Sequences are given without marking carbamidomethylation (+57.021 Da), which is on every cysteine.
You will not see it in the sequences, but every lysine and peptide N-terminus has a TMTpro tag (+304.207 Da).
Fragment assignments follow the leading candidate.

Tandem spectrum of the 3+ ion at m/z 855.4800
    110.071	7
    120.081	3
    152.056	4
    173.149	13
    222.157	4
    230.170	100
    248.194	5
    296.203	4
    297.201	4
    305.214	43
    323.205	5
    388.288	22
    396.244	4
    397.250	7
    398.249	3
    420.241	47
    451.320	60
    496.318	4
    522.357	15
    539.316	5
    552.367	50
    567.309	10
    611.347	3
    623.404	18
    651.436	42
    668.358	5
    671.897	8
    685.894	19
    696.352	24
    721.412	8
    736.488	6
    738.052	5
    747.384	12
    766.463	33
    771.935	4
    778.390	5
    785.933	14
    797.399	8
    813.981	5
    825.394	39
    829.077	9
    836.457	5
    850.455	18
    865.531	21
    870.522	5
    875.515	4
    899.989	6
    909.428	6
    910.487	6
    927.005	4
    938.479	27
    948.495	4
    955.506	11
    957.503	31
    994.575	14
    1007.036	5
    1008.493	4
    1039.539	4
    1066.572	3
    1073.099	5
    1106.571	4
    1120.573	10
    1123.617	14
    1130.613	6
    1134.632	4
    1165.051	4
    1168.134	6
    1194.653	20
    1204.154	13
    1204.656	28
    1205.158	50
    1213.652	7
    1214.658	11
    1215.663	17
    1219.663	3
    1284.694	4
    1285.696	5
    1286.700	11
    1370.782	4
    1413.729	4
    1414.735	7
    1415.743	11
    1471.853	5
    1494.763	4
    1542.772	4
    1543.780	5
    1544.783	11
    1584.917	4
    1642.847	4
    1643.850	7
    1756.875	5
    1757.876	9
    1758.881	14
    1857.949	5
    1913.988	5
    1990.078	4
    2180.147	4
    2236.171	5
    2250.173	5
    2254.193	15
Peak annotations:
- y1, 451.32
- y2, 552.37
- y3, 651.44
- y4, 766.46
- y5, 865.53
- y6, 994.58
- y7, 1123.62
- y8, 1194.65
- y9 2+, 813.98
- y10 2+, 870.52
- y13 2+, 1073.10
- b1, 420.24
- b2, 567.31
- b3, 696.35
- b4, 825.39
- b5, 938.48
- b6, 1370.78
- b6 2+, 685.89
- b7 2+, 721.41
- b8 2+, 785.93
- b9 2+, 850.46
- b10 2+, 899.99
- b11, 1913.99
- b11 2+, 957.50
- b12 2+, 1007.04
- b11-H2O 2+, 948.50
- a2, 539.32
- a3, 668.36
- a4, 797.40
- a5, 910.49
- imm. F, 120.08
- whole tag, 305.21
ID: DFEELKAEEVDVTK
Confidence: 0.99
Elemental formula: C96[13C]21H189N19[15N]6O37
Calculated mass: 2563.4203 Da
Mass error: -0.8 ppm
Share of listed intensity explained: 49%
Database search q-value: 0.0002
Species: Homo sapiens
Residues whose order the peaks leave open: none

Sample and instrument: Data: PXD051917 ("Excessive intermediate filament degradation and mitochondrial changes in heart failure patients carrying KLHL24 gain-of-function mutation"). Sample source (organism): Homo sapiens. Proteolysis: trypsin. Acquired on Orbitrap Exploris 480 with HCD.